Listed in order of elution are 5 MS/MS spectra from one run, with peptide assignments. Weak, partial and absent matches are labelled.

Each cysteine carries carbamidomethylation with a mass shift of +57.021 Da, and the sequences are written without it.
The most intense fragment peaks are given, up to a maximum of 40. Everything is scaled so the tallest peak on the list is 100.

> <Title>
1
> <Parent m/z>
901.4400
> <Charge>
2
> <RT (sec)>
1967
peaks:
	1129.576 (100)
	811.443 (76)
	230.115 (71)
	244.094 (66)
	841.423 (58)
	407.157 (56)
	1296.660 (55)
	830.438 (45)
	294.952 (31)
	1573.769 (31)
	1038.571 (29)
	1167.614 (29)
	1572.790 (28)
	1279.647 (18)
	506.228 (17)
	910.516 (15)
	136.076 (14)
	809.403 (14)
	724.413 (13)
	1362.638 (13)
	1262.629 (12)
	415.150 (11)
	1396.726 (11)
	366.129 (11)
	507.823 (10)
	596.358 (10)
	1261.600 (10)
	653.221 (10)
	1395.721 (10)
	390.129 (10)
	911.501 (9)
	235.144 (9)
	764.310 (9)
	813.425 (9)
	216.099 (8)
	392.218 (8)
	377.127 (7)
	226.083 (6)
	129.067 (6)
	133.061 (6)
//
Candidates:
* N(deam)QYVEEQVSQRPLPN [0.65]
* NQ(deam)YVEEQVSQRPLPN [0.35]
Same sequence; the site is what is uncertain.
Measured neutral mass: 1800.865 Da
Ion assignments (best match): 133.061 is y1 +N; 230.115 is y2 +P; 596.358 is y5 +RPL; 724.413 is y6 +Q; 811.443 is y7 +S; 910.516 is y8 +V; 1038.571 is y9 +Q; 1167.614 is y10 +E; 1296.660 is y11 +E; 1395.721 is y12 +V; 244.094 is b2 +N(deam)Q; 407.157 is b3 +Y; 506.228 is b4 +V; 764.310 is b6 +EE; 1362.638 is b11; 1572.790 is b13 +PL; 1279.647 is y11-NH3; 226.083 is b2-H2O; 390.129 is b3-NH3; 216.099 is a2; 136.076 is imm(Y); 1396.726 is y12 isotope

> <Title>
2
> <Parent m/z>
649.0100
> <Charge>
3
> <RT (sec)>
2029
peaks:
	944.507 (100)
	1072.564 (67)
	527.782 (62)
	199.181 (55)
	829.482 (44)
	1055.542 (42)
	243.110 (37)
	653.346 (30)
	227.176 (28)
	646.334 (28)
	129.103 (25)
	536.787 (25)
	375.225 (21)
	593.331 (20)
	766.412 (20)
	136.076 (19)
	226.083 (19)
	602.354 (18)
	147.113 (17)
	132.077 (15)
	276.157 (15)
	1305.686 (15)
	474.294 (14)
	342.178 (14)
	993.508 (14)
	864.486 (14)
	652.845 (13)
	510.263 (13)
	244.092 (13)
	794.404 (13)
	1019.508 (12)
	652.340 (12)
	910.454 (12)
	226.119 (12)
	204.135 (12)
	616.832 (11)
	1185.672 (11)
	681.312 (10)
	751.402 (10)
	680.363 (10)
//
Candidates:
* (ac)-CCRKILQDGGLQVVEK [0.85]
* CCRK(ac)ILQDGGLQVVEK [0.10]
Same sequence; the site is what is uncertain.
Calculated monoisotopic mass: 1943.9921 Da
Precursor mass error: +8.3 ppm
Matched intensity: 60%
Measured neutral mass: 1944.008 Da
Ion assignments (best match): 147.113 is y1 +K; 276.157 is y2 +E; 375.225 is y3 +V; 474.294 is y4 +V; 602.354 is y5 +Q; 829.482 is y8 +GGL; 944.507 is y9 +D; 1072.564 is y10 +Q; 536.787 is y10²⁺; 593.331 is y11²⁺ +L; 129.103 is y1-H2O; 1055.542 is y10-NH3; 527.782 is y10-H2O²⁺; 199.181 is internal IL-CO; 227.176 is internal IL; 244.092 is internal QD

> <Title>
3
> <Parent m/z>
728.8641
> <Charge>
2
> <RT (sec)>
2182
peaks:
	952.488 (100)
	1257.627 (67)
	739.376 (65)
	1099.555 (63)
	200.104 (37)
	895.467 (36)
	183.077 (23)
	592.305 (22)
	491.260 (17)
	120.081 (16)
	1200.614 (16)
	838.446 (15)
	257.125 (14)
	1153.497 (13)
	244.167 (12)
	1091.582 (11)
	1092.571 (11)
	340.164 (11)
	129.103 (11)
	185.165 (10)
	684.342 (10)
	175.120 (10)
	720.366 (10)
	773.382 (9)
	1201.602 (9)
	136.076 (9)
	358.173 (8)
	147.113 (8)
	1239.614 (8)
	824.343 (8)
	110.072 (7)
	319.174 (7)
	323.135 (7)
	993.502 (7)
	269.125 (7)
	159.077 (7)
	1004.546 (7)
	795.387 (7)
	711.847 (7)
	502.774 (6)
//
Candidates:
* AQGTFGGVFTTAGSR [0.99]
Calculated monoisotopic mass: 1455.7106 Da
Precursor mass error: +2.1 ppm
Matched intensity: 76%
Measured neutral mass: 1455.714 Da
Ion assignments: 175.120 is y1 +R; 319.174 is y3 +GS; 491.260 is y5 +TA; 592.305 is y6 +T; 739.376 is y7 +F; 838.446 is y8 +V; 895.467 is y9 +G; 952.488 is y10 +G; 1099.555 is y11 +F; 1200.614 is y12 +T; 1257.627 is y13 +G; 200.104 is b2 +AQ; 257.125 is b3 +G; 358.173 is b4 +T; 1239.614 is y13-H2O; 684.342 is y14-H2O²⁺; 183.077 is b2-NH3; 340.164 is b4-H2O; 159.077 is internal GT; 120.081 is imm(F)

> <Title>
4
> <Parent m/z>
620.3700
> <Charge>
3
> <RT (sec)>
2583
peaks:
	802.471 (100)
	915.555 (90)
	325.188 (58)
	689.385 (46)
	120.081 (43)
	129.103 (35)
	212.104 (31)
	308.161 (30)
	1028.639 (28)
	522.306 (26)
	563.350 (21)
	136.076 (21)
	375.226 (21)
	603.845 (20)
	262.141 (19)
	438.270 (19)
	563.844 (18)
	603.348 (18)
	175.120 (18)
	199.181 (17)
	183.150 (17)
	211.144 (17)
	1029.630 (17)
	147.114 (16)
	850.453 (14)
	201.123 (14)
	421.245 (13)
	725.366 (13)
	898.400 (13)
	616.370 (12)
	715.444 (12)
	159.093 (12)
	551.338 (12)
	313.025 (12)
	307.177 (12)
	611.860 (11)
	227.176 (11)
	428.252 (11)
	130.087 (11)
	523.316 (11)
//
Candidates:
* QHILKNPLIINSIIDK [0.90]
Calculated monoisotopic mass: 1858.1040 Da
Precursor mass error: -8.5 ppm
Matched intensity: 52%
Measured neutral mass: 1858.088 Da
Ion assignments: 147.114 is y1 +K; 262.141 is y2 +D; 375.226 is y3 +I; 689.385 is y6 +NSI; 802.471 is y7 +I; 915.555 is y8 +I; 1028.639 is y9 +L; 563.350 is y10²⁺ +P; 129.103 is y1-H2O; 130.087 is y1-NH3; 611.860 is y11-NH3²⁺; 325.188 is internal NPL; 428.252 is internal IINS; 438.270 is internal NPLI

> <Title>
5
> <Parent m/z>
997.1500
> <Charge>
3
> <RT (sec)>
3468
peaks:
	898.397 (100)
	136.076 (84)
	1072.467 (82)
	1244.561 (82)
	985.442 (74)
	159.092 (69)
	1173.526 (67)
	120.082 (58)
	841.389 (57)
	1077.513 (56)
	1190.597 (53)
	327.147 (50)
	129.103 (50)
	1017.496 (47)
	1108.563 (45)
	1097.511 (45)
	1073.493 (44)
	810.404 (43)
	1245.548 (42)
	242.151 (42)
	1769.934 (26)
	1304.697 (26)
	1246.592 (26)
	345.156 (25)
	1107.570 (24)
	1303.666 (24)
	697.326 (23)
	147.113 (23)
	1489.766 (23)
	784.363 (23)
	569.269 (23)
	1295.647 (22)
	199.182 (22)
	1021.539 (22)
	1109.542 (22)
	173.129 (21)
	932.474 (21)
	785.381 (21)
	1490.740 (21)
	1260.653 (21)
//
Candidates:
* GTWLSASDLTN(deam)IAIGMLATSSGGSQYSGSR [0.55]
* GTWLSASDLTNIAIGMLATSSGGSQYSGSR with an M+1 precursor [0.30]
The 1 Da shift has two readings: isotope or deamidation.
Measured neutral mass: 2988.428 Da
Ion assignments (best match): 569.269 is y5; 697.326 is y6 +Q; 784.363 is y7 +S; 841.389 is y8 +G; 898.397 is y9 +G; 985.442 is y10 +S; 1072.467 is y11 +S; 1173.526 is y12 +T; 1244.561 is y13 +A; 345.156 is b3 +GTW; 1077.513 is y22-H2O²⁺; 327.147 is b3-H2O; 242.151 is internal AIG; 136.076 is imm(Y); 159.092 is imm(W)

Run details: organism=Homo sapiens. Fragment ions were generated by HCD.